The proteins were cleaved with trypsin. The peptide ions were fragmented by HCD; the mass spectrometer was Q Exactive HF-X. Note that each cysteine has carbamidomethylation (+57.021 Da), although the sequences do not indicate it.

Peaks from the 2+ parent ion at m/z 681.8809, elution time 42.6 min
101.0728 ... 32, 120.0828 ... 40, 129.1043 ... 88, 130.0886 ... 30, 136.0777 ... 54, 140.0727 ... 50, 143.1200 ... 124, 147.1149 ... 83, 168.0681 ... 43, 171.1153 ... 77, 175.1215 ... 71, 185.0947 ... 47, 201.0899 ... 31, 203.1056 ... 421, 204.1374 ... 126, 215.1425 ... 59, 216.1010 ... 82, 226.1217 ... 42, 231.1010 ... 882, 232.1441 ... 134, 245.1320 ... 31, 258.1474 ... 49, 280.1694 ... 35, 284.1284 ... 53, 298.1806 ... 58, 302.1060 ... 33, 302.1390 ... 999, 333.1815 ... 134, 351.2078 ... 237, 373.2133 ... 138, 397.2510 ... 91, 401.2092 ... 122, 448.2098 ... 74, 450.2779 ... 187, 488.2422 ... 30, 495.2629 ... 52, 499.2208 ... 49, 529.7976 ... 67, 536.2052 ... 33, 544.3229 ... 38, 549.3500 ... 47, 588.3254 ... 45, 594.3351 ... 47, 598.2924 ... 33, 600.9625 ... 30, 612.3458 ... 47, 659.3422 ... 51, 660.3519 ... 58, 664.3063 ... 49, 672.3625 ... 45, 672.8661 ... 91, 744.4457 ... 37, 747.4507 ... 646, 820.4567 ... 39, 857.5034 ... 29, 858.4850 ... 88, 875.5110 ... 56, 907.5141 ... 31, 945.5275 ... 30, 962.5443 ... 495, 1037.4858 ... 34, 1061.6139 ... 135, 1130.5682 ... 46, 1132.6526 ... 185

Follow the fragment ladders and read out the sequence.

Precursor m/z 681.8809, charge 2+, neutral mass 1361.747 Da.

Series: y; read from: C-terminus; start: water plus a proton (19.018):
y1 147.1149: +128.0971 = K
y2 204.1374: +57.0225 = G
y3 351.2078: +147.0704 = F
y4 450.2779: +99.0701 = V
y5 549.3500: +99.0721 = V
y7 747.4507: +198.1007 = a gap, perhaps P + T
y8 875.5110: +128.0603 = Q
y9 962.5443: +87.0333 = S
y10 1061.6139: +99.0696 = V
y11 1132.6526: +71.0387 = A
Step from the final y ion to the whole peptide (MH+): 230.10 = a gap, perhaps E + T, or M + V

b fragments, read from the N-terminus, starting with one proton (1.007):
b2 231.1010: +230.0937 = a gap, perhaps E + T, or M + V
b3 302.1390: +71.0380 = A
b4 401.2092: +99.0702 = V
b5 488.2422: +87.0330 = S

What the steps support is <gap 230.0937>AVSQ<gap 198.1007>VVFGK; they leave the rest open.

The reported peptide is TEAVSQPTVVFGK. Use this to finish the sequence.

TE weighs 230.090, for the gap of 230.0937.
PT weighs 198.100, for the gap of 198.1007.
Total: 1361.719 Da calculated, 1361.747 Da from the precursor.

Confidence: probable
Explained peaks:
101.0728,imm. Q
120.0828,imm. F
129.1043,y(1)-H2O+
130.0886,y(1)-NH3+
143.1200,int(AV-CO)
147.1149,y(1)+
171.1153,int(AV)
201.0899,int(EA)
203.1056,a(2)+
204.1374,y(2)+
216.1010,int(SQ)
226.1217,int(QP)
231.1010,b(2)+
258.1474,int(AVS)
280.1694,int(PTV-H2O)
284.1284,b(3)-H2O+
298.1806,int(PTV)
302.1390,b(3)+
351.2078,y(3)+
373.2133,a(4)+
397.2510,int(PTVV)
401.2092,b(4)+
450.2779,y(4)+
488.2422,b(5)+
544.3229,int(PTVVF)
549.3500,y(5)+
598.2924,b(6)-H2O+
672.8661,parent-H2O++
747.4507,y(7)+
857.5034,y(8)-H2O+
858.4850,y(8)-NH3+
875.5110,y(8)+
962.5443,y(9)+
1061.6139,y(10)+
1132.6526,y(11)+